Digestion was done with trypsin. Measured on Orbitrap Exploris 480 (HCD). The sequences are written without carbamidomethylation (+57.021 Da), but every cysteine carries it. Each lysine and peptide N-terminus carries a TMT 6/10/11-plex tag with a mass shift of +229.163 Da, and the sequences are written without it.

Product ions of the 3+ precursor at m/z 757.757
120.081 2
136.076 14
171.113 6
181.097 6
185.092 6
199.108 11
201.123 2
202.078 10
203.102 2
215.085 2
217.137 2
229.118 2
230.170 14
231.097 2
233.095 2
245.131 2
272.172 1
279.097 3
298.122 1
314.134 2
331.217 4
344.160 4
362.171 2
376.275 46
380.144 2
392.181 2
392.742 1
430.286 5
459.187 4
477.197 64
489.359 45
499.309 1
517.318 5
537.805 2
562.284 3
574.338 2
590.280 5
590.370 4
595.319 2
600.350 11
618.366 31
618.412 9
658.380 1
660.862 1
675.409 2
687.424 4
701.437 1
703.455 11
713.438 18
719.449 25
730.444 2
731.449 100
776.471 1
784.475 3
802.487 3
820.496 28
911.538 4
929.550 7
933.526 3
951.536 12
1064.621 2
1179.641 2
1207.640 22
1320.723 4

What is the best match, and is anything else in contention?
1) TVSTIPTYDLMTTEIK | 0.99

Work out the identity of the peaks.
imm. Y 136.076; int PT-CO 171.113; int PT-H2O 181.097; int TT-H2O 185.092; int PT 199.108; int DL-CO 201.123; int TT 203.102; int MT-H2O 215.085; int LM-CO 217.137; int DL 229.118; tag ion 230.170; int TE 231.097; int MT 233.095; int LM 245.131; int YD 279.097; b1 331.217; int PTY-H2O 344.160; int PTY 362.171; y1 376.275; int TYD 380.144; int YDL 392.181; b2 430.286; int PTYD 477.197; y2 489.359; b3-H2O 499.309; b3 517.318; int PTYDL 590.280; a4 590.370; b4-H2O 600.350; b4 618.366; y4-H2O 701.437; a5 703.455; b5-H2O 713.438; y4 719.449; b5 731.449; y5-H2O 802.487; y5 820.496; b7-H2O 911.538; b7 929.550; y6-H2O 933.526; y6 951.536; y7 1064.621; y8 1179.641; b9 1207.640; b10 1320.723

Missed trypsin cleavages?
The peptide contains none.

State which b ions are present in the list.
b1, b2, b3, b4, b5, b7, b9 and b10.

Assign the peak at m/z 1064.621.
The identity of the m/z 1064.621 peak is y7: the last 7 residues (LMTTEIK), charge 1+.

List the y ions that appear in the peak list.
y1, y2, y4, y5, y6, y7 and y8.